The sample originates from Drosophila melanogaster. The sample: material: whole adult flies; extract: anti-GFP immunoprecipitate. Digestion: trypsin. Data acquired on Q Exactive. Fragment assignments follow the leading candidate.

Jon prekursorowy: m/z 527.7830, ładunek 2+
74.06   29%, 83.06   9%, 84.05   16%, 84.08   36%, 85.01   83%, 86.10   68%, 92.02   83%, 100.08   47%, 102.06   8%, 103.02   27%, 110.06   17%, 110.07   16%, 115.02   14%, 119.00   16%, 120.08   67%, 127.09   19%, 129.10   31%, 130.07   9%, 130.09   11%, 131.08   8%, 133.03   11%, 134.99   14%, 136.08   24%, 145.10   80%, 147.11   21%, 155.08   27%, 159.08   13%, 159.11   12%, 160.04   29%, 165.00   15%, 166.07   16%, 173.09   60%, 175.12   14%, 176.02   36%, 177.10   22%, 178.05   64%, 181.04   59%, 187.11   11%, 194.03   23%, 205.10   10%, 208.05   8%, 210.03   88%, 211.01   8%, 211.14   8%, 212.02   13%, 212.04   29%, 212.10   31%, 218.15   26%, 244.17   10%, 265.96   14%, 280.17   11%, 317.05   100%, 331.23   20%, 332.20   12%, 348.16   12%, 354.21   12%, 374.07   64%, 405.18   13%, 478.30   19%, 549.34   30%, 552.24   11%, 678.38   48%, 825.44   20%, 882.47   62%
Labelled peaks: {"y1": 147.11, "y2": 218.15, "y3": 331.23, "y4": 478.30, "y5": 549.34, "y6": 678.38, "y7": 825.44, "y8": 882.47, "b2": 173.09, "y1-H2O": 129.10, "y1-NH3": 130.09, "b2-H2O": 155.08, "b3-H2O": 212.10, "a2": 145.10, "int. AFL": 332.20, "int. FEA": 348.16, "int. GFEA": 405.18, "Imm-T": 74.06, "Imm-E-H2O": 84.05, "Imm-K-NH3": 84.08, "Imm-L/I": 86.10, "Imm-E": 102.06, "Imm-F": 120.08}
Putative peptide: ATGFEAFLAK
Probability: 0.99
Other contenders: -
Mods: none | Formula: C50H75N11O14 | Error: +1.8 ppm | Bonds covered: 8 of 9 | Taxon: Drosophila melanogaster | Observed mass: 1053.551 Da | Order taken from the database: A1-T2